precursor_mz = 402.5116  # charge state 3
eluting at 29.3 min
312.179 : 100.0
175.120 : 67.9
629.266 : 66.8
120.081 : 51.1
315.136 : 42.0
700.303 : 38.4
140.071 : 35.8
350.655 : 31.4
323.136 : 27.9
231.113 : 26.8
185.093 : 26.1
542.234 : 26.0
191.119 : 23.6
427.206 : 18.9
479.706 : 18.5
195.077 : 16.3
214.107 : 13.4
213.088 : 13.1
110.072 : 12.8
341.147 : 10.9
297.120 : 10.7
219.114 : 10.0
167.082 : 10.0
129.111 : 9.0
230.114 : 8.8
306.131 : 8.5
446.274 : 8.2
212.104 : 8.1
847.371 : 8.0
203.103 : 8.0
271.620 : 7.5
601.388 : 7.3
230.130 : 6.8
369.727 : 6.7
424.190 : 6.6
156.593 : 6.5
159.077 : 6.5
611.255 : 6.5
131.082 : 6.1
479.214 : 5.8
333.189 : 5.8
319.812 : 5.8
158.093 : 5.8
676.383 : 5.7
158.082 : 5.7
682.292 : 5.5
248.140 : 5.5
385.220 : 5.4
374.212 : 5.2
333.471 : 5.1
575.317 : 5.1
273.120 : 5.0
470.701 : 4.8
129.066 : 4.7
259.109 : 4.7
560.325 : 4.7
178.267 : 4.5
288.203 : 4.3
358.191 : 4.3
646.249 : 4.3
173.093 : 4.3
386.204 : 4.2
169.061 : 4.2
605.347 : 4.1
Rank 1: ETQFASDDHR [99%]
PTMs: none; Chemical formula: C49H72N16O20; Precursor mass error: +1.7 ppm; Explained intensity: 66%; Bonds covered: 7 of 9; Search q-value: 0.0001; Protein: Probable oxidoreductase protein (RHE_CH01593, Q2K9U1); Residues whose order the peaks leave open: E1-Q3
Fragment matches: 110.072 is imm(H), 120.081 is imm(F), 131.082 is internal AS-CO, 156.593 is y_2 2+, 158.093 is y_1-NH3, 159.077 is internal AS, 175.120 is y_1, 191.119 is internal FA-CO, 203.103 is a_2, 213.088 is b_2-H2O, 214.107 is y_3 2+, 219.114 is internal FA, 271.620 is y_4 2+, 306.131 is y_5-H2O 2+, 312.179 is y_2, 315.136 is y_5 2+, 341.147 is b_3-H2O, 350.655 is y_6 2+, 424.190 is y_7 2+, 427.206 is y_3, 479.214 is y_8-H2O 2+, 479.706 is y_8-NH3 2+, 542.234 is y_4, 611.255 is y_5-H2O, 629.266 is y_5, 682.292 is y_6-H2O, 700.303 is y_6, 847.371 is y_7
Further peaks fit a co-eluting peptide: AGTEIASR [z=2] - 129.066 is b_2, 230.114 is b_3, 333.189 is y_3, 446.274 is y_4, 575.317 is y_5

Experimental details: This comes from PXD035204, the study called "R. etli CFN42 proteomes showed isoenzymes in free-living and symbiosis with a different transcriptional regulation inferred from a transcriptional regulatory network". Sample species: Rhizobium etli CFN 42. Cells lysed in urea/CHAPS, reduced, alkylated with IAA, ethanol-precipitated, lysines chemically acetylated, trypsin-digested, SDC removed; nano-LC-MS/MS on Orbitrap, MaxQuant label-free identification. Conditions of this sample: strain: CFN42; material: free-living cells; setting: free-living culture; time: 6 h growth; medium: minimal medium with ammonium chloride and succinate. For digestion, trypsin was used. Instrument: LTQ; fragmentation: HCD.